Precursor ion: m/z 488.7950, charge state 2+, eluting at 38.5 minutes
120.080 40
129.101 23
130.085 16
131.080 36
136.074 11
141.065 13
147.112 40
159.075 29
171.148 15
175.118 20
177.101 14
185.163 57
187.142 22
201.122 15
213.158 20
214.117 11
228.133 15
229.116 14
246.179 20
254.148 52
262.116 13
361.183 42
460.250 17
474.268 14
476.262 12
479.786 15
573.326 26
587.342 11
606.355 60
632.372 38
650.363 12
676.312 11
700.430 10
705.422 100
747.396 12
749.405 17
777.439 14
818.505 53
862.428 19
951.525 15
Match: GTLVNFVVK
Estimated probability: 0.99
Theoretical neutral mass: 975.5753 Da
Matched intensity: 68%
Bonds covered: 5 of 8
Fragment ions: y1 (147.112), y2 (246.179), y5 (606.355), y6 (705.422), y7 (818.505), b2 (159.075), y1-H2O (129.101), y1-NH3 (130.085), b2-H2O (141.065), b3-H2O (254.148), a2 (131.080), prec-H2O²⁺ (479.786), int. LV-CO (185.163), int. LV (213.158), int. VN (214.117), int. NF (262.116), int. VNF (361.183), int. VNFV (460.250), int. LVNF (474.268), immonium F (120.080)

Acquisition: Digestion: trypsin. The spectra come from Orbitrap Exploris 480, and fragmentation was by HCD.